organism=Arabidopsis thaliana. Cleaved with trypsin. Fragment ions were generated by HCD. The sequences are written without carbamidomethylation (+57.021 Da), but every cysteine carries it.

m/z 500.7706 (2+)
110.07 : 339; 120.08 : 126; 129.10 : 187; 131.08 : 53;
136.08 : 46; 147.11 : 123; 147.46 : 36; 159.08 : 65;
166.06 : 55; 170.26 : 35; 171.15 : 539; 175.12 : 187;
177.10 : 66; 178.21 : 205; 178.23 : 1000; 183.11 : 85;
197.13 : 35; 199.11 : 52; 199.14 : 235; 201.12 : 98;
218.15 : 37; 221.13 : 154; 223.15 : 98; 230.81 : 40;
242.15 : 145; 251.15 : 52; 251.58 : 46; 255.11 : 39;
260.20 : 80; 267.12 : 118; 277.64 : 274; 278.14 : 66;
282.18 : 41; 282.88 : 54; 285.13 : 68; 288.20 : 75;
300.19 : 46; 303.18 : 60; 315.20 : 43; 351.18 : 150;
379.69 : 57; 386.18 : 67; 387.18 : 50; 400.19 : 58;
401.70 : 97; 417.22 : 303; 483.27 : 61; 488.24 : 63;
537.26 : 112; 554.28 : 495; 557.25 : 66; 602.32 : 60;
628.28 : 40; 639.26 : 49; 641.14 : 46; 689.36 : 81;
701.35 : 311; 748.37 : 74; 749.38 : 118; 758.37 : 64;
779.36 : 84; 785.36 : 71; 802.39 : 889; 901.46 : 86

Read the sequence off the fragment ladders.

Precursor (2+) at m/z 500.7706: neutral mass 999.527 Da.

From a start of water plus a proton (19.018), the y ions read from the C-terminal end:
y1 175.12: +156.10 = R
y2 303.18: +128.06 = Q
y3 417.22: +114.04 = N
y4 554.28: +137.06 = H
y5 701.35: +147.07 = F
y6 802.39: +101.04 = T
y7 901.46: +99.07 = V
Going from the last y ion to the whole peptide (MH+): 99.07 = V

Here is the b series, read from the N-terminus and starting from a proton (1.007):
b2 199.14: +198.13 = maybe V + V
b3 300.19: +101.05 = T

For the matched peptide, VVTFHNQR, the calculated mass is 999.525 Da.

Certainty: high, 99%
Interpreted peaks: 802.39 y6 | 171.15 a2 | 554.28 y4 | 110.07 imm H | 701.35 y5 | 417.22 y3 | 277.64 y4++ | 199.14 b2 | 175.12 y1 | 351.18 y5++ | 120.08 imm F | 537.26 y4-NH3 | 201.12 int VT | 401.70 y6++ | 901.46 y7 | 183.11 int VT-H2O | 285.13 int FH | 386.18 int TFH | 303.18 y2 | 400.19 y3-NH3 | 300.19 b3 | 282.18 b3-H2O